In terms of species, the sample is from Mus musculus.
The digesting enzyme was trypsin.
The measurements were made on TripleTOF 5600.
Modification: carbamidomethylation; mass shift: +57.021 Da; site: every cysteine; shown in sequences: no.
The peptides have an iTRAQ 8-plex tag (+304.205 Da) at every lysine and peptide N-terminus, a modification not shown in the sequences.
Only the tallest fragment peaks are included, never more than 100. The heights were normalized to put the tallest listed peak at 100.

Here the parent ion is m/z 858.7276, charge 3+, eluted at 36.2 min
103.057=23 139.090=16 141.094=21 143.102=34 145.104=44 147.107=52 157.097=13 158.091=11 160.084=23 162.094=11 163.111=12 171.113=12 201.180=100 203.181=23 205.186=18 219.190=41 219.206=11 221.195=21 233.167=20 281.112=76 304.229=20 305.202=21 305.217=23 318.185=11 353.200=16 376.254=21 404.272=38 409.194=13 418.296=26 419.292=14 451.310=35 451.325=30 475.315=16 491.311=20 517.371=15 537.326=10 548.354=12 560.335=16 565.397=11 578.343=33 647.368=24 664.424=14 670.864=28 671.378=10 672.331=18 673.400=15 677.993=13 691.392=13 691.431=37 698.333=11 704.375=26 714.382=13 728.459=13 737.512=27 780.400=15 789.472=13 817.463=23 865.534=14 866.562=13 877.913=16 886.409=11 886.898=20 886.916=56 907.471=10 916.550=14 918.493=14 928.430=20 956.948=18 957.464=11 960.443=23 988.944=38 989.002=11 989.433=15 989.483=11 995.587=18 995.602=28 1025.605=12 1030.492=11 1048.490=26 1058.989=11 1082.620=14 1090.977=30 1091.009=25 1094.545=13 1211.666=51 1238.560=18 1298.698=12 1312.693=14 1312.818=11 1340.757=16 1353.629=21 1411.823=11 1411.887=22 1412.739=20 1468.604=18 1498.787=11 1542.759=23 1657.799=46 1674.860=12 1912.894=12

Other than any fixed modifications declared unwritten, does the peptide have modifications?
Yes, namely oxidation on M11.

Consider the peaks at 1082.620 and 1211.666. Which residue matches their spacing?
The match is glutamate (E): gap 129.046, residue mass 129.043.

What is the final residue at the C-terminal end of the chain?
Aspartate [D].

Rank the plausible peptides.
#1 KEESEESDDDM[Oxidation]GFGLFD 0.99

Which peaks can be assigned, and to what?
y2 (281.112); b1 (737.512); b2 (866.562); b3 (995.602); b4 (1082.620); b5 (1211.666); b6++ (670.864); b7++ (714.382); b8 (1542.759); b9 (1657.799); b10++ (886.916); b11++ (960.443); b12++ (988.944); b14++ (1090.977); b10-H2O++ (877.913); b12-CH4SO (1912.894)

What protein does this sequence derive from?
Large ribosomal subunit protein P2 (Rplp2, P99027), residues 99 to 115 (other genes whose proteins hold it: 1).

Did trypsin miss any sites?
Missed cleavages: 1; C-terminal to K1.

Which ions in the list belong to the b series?
b1, b2, b3, b4, b5, b6, b7, b8, b9, b10, b11, b12 and b14.

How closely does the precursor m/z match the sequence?
The expected m/z is 858.7265, making the error +1.3 ppm.